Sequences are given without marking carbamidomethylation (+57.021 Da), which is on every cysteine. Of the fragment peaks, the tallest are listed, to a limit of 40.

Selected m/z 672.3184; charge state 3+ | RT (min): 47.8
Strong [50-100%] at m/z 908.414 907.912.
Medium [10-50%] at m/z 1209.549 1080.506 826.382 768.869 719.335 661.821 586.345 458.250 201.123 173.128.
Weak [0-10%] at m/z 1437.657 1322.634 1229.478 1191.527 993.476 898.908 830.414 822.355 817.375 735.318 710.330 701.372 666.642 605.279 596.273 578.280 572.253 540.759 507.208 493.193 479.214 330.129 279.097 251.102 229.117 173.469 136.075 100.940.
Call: SIYDVDLESYEDKPWR
Estimated probability: 0.99
Mods: none
Chemical formula: C91H131N21O31
Monoisotopic mass: 2013.9320 Da
Precursor mass error: +0.7 ppm
Order taken from the database: S1-I2, P14-R16
Peak assignments:
- 136.075: imm. Y
- 173.128: a2
- 201.123: b2
- 229.117: internal DL
- 251.102: internal SY
- 279.097: internal YD
- 330.129: internal DVD
- 458.250: y3
- 479.214: b4
- 493.193: internal YDVD
- 540.759: y8(2+)
- 578.280: b5
- 586.345: y4
- 596.273: y9-H2O(2+)
- 605.279: y9(2+)
- 661.821: y10(2+)
- 666.642: parent-NH3(3+)
- 701.372: y5
- 710.330: y11-H2O(2+)
- 719.335: y11(2+)
- 768.869: y12(2+)
- 817.375: y13-H2O(2+)
- 826.382: y13(2+)
- 830.414: y6
- 898.908: y14-H2O(2+)
- 907.912: y14(2+)
- 908.414: y14(2+) M+1
- 993.476: y7
- 1080.506: y8
- 1209.549: y9
- 1322.634: y10
- 1437.657: y11

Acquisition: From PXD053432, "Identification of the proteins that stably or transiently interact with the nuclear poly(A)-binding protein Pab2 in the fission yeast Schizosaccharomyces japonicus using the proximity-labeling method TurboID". The material is from Schizosaccharomyces japonicus. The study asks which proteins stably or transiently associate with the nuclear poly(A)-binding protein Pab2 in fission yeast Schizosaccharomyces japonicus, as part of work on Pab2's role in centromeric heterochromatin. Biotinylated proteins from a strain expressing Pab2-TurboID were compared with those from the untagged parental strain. Sample conditions: material: vegetative cells; genotype: Pab2-TurboID fusion; treatment: bait: Pab2-TurboID proximity labeling; extract: streptavidin enrichment of biotinylated proteins. The proteins were cleaved with trypsin. Spectra were acquired by HCD fragmentation; the instrument was Orbitrap Fusion.